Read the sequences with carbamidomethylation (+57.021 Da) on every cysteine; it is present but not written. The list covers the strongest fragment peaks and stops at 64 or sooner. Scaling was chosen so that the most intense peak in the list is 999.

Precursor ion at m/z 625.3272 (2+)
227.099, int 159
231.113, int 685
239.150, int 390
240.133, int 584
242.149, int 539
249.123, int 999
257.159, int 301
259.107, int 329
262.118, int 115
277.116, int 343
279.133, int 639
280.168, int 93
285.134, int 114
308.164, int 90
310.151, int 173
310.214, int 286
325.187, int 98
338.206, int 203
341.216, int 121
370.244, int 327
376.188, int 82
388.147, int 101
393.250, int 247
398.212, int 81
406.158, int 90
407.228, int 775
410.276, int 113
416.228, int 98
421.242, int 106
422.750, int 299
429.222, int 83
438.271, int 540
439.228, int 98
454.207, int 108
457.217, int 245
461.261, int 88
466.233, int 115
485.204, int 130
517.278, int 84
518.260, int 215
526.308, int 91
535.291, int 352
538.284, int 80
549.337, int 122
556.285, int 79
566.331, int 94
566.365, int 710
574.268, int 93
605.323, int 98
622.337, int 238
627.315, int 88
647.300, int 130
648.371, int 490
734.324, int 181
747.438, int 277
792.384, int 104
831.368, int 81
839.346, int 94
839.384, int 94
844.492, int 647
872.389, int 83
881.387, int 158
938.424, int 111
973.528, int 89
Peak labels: y2+ +PY (279.133) | y3+ +K (407.228) | y4+ +Q (535.291) | y5+ +I (648.371) | y6+ +V (747.438) | y7+ +P (844.492) | y7++ (422.750) | y8+ +E (973.528) | b2+ +EF (277.116) | b3+ +E (406.158) | y4-H2O+ (517.278) | y4-NH3+ (518.260) | b2-H2O+ (259.107) | b3-H2O+ (388.147) | b4-H2O+ (485.204) | a2+ (249.123) | int PVI (310.214) | int VIQ (341.216) | int IQK (370.244) | int PVIQ (438.271) | int PVIQK (566.365)
Suggested sequence: EFEPVIQKPY
Reliability: secure, 99%
Theoretical neutral mass: 1248.6390 Da | Matched intensity: 53% | Bond coverage: 7 of 9 | Specificity: one end was not made by the enzyme | Order taken from the database: E1-F2, P9-Y10

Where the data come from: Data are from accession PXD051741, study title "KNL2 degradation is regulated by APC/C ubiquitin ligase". In terms of species, the sample is from Arabidopsis thaliana. Experimental condition: extract: IgG bead affinity purification, in-gel tryptic digest. Enzymatic digestion was performed using trypsin. These spectra were measured on maXis.